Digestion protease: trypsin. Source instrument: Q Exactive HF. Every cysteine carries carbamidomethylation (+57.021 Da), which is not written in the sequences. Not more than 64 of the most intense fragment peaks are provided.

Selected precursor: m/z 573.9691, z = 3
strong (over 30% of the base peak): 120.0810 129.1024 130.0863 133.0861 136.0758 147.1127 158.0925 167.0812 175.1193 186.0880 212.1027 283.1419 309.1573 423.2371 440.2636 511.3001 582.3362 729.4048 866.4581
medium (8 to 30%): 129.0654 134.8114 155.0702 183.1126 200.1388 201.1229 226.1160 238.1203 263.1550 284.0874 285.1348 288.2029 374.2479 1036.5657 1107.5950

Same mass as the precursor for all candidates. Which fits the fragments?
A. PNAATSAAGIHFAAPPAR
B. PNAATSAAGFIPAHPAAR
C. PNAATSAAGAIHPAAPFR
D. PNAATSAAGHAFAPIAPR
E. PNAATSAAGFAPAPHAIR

A. Counting the matched b and y ions gives 10 for A, 5 for B, 5 for C, 5 for D and 6 for E.

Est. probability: 0.99
Ion assignments: immonium F = 120.0810 | internal AG = 129.0654 | y1-NH3+ = 158.0925 | y1+ = 175.1193 | internal NA = 186.0880 | b2+ = 212.1027 | b3+ = 283.1419 | internal HF = 285.1348 | y4-NH3+ = 423.2371 | y4+ = 440.2636 | y5+ = 511.3001 | y6+ = 582.3362 | y7+ = 729.4048 | y8+ = 866.4581 | y10+ = 1036.5657 | y11+ = 1107.5950